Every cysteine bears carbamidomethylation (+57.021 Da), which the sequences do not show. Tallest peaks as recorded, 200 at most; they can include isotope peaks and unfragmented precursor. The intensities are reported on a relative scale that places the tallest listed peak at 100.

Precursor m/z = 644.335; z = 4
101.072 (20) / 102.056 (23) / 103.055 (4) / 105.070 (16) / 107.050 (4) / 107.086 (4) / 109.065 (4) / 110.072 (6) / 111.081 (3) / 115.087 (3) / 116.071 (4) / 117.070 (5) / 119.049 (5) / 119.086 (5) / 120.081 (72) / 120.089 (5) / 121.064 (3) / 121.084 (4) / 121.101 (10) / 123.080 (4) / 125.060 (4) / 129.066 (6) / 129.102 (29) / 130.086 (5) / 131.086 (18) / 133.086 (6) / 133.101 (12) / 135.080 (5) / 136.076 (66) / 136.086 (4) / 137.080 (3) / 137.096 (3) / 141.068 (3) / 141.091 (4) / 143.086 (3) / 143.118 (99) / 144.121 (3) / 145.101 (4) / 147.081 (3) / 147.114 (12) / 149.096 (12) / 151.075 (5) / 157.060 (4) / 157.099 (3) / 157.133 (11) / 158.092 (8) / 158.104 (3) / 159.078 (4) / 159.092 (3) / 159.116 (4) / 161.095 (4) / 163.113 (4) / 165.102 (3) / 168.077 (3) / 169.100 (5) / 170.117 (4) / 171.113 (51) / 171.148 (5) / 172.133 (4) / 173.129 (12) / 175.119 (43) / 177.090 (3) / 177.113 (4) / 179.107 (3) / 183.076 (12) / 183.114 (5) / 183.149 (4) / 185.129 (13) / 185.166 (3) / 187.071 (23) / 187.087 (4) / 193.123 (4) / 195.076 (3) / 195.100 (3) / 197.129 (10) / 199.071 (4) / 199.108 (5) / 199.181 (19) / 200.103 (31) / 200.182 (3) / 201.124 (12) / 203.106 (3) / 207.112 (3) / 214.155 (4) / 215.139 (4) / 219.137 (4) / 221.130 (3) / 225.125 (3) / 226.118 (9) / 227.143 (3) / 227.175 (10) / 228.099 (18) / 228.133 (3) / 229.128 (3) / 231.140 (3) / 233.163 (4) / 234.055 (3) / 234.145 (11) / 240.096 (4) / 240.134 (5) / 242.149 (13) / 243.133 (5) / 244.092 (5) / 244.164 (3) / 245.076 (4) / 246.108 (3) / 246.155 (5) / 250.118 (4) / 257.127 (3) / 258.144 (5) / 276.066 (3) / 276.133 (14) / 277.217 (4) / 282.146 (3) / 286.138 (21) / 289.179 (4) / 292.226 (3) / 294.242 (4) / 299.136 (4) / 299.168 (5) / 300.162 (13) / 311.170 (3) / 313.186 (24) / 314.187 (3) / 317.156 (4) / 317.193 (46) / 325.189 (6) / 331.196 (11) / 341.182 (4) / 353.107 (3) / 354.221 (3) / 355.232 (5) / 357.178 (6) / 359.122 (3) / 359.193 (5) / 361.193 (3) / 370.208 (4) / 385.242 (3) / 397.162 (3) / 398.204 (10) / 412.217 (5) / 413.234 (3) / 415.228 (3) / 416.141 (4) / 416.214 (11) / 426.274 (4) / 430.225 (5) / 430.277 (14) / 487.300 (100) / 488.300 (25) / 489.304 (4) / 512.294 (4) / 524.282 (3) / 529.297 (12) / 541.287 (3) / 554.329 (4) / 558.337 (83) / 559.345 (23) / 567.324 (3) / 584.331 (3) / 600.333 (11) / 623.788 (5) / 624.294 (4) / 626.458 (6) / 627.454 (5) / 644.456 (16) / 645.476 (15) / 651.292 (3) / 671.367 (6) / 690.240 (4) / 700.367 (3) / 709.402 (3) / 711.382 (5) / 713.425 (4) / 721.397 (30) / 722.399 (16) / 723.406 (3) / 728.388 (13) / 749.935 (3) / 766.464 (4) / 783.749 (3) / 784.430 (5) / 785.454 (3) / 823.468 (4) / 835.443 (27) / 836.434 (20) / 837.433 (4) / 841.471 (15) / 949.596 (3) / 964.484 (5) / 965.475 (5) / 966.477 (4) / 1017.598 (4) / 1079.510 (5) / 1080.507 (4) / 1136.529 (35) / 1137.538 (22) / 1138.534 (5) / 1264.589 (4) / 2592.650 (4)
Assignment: AVSSAIAQLLGEVAQGN[+0.9840]ENYAGIAAR
Certainty: probable
Close rivals: AVSSAIAQLLGEVAQGNEN[+0.9840]YAGIAAR, outside chance
The doubt is over which residue is modified.
PTMs: deamidation on N17
Chemical formula: C110H180N32O39
Calculated monoisotopic mass: 2573.3085 Da
Matched intensity: 59%
Bond coverage: 19 of 25
Protein: Talin-1 (TLN1, Q9Y490)
Protein's organism: Homo sapiens
Peak identities (first sequence):
101.072  imm Q
102.056  imm E
129.066  internal-AG
136.076  imm Y
137.080  imm Y+i
141.068  internal-SA-H2O
143.118  a2
144.121  a2+i
157.133  internal-AI-CO
158.092  y1-NH3
159.078  internal-SA
171.113  b2
175.119  y1
185.129  internal-AI
187.071  internal-GE
199.181  internal-LL-CO
200.103  internal-AQ
200.182  internal-LL-CO+i
214.155  internal-QL-CO
227.175  internal-LL
228.099  internal-SSA-H2O
229.128  y2-NH3
240.134  b3-H2O
242.149  internal-QL
244.092  internal-EN
245.076  internal-N[+0.9840]E
246.108  internal-SSA
246.155  y2
257.127  internal-AQG
258.144  b3
286.138  internal-GEV
313.186  internal-IAQ
314.187  internal-IAQ+i
317.193  y3
355.232  internal-QLL
357.178  internal-GEVA
359.122  internal-N[+0.9840]EN
359.193  internal-SSAI
398.204  b5-H2O
416.141  internal-GN[+0.9840]EN
416.214  b5
426.274  internal-IAQL
430.277  y4
487.300  y5
488.300  y5+i
489.304  y5+2i
529.297  b6
558.337  y6
559.345  y6+i
600.333  b7
623.788  y12-H2O²⁺
624.294  y12-H2O²⁺+i
721.397  y7
722.399  y7+i
723.406  y7+2i
728.388  b8
823.468  b9-H2O
835.443  y8
841.471  b9
964.484  y9
1079.510  y10
1080.507  y10+i
1136.529  y11
1137.538  y11+i
1138.534  y11+2i
1264.589  y12

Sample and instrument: Species of origin: Homo sapiens. Conditions of this sample: material: peripheral blood mononuclear cells; treatment: untreated control; extract: cytoplasmic proteins; method: LC-MS/MS, Q Exactive. The protein sample was treated with trypsin for digestion. Note that fragmentation was by HCD.